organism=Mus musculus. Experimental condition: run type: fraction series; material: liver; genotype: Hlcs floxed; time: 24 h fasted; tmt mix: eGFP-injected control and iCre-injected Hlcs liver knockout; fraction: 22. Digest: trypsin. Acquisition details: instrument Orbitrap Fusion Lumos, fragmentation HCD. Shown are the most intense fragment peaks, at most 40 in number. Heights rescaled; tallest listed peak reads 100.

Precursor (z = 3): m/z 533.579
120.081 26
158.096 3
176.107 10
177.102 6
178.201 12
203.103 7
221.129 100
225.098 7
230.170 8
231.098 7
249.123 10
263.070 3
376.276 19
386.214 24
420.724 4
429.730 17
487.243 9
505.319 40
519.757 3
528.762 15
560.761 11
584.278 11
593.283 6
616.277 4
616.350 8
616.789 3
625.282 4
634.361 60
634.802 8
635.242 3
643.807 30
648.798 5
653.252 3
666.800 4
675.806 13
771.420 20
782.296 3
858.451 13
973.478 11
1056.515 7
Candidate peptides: {"TFTEM[Oxidation]DSHEEK[TMT6plex]": 0.99}
Molecular formula: C64[13C]4H104N15[15N]O26S
Explained intensity: 88%
Bonds covered: 9 of 10
Source protein: Coatomer subunit delta (Arcn1, Q5XJY5)
Residues: 132-142
Neutral mass: 1597.715 Da
Peak labels: imm F (120.081) | internal TE-28 (203.103) | a2 (221.129) | internal SH (225.098) | cleaved tag (230.170) | internal TE (231.098) | b2 (249.123) | internal M[Oxidation]D (263.070) | y1 (376.276) | y4^2 (386.214) | y5-18^2 (420.724) | y5^2 (429.730) | y6^2 (487.243) | y2 (505.319) | y7-64^2 (528.762) | y7^2 (560.761) | y8-64^2 (593.283) | y8-18^2 (616.277) | y3-18 (616.350) | y8^2 (625.282) | y3 (634.361) | y9-64^2 (643.807) | y9-18^2 (666.800) | y9^2 (675.806) | y4 (771.420) | y5 (858.451) | y6 (973.478) | y7-64 (1056.515)